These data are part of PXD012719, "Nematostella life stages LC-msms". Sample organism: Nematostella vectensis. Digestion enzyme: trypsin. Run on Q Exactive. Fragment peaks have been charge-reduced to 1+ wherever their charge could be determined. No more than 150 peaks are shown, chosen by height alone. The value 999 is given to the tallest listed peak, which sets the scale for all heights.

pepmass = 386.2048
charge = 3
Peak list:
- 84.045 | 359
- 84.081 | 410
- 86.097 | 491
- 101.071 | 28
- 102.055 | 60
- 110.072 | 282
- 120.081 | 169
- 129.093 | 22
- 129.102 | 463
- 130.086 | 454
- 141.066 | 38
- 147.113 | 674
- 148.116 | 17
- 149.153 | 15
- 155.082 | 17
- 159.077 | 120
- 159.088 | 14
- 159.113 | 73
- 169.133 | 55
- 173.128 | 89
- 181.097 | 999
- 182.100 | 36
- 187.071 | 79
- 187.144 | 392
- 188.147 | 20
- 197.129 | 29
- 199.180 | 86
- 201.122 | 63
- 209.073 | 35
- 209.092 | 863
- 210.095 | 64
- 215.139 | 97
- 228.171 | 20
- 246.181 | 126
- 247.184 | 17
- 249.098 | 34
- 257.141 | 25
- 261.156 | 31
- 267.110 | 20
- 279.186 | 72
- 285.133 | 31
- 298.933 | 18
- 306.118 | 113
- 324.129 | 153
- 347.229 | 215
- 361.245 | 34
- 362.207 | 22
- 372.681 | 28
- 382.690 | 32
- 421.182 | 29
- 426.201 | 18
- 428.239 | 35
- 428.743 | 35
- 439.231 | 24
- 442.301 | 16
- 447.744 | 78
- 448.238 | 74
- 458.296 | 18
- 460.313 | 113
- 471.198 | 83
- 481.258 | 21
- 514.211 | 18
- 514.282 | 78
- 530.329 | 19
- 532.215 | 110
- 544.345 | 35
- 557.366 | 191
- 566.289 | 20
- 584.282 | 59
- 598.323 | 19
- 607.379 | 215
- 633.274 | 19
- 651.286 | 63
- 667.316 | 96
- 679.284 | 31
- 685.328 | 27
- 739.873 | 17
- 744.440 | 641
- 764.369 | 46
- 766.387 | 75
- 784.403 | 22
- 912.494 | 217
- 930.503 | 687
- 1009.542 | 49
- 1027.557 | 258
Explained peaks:
147.11  y1+ +K
246.18  y2+ +V
347.23  y3+ +T
460.31  y4+ +L
607.38  y5+ +F
744.44  y6+ +H
930.50  y8+ +GE
1027.56  y9+ +P
514.28  y9++
129.10  y1-H2O+
130.09  y1-NH3+
228.17  y2-H2O+
442.30  y4-H2O+
428.24  y7-H2O++
912.49  y8-H2O+
1009.54  y9-H2O+
209.09  b2-H2O+
532.22  b5-H2O+
679.28  b6-H2O+
102.06  a1+
155.08  internal PG
159.08  internal GE-CO
173.13  internal TV-CO
187.07  internal GE
187.14  internal LT-CO
197.13  internal LT-H2O
201.12  internal TV
215.14  internal LT
249.10  internal EH-H2O
257.14  internal HF-CO
267.11  internal EH
285.13  internal HF
306.12  internal GEH-H2O
324.13  internal GEH
362.21  internal FLT
421.18  internal PGEH
471.20  internal GEHF
84.05  E-H2O immonium
84.08  K-NH3 immonium
86.10  L/I immonium
110.07  H immonium
120.08  F immonium
148.12  y1+ isotope
188.15  internal LT-CO isotope
210.10  b2-H2O+ isotope
247.18  y2+ isotope
428.74  y7-H2O++ isotope
Proposed sequence: EPGEHFLTVK
How sure: 0.99
Runners-up: -
Mods: none; Formula: C53H81N13O16; Monoisotopic mass: 1155.5924 Da; Intensity explained: 77%; Bond coverage: 8 of 9; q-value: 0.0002; Species: Nematostella vectensis; Neutral mass: 1155.593 Da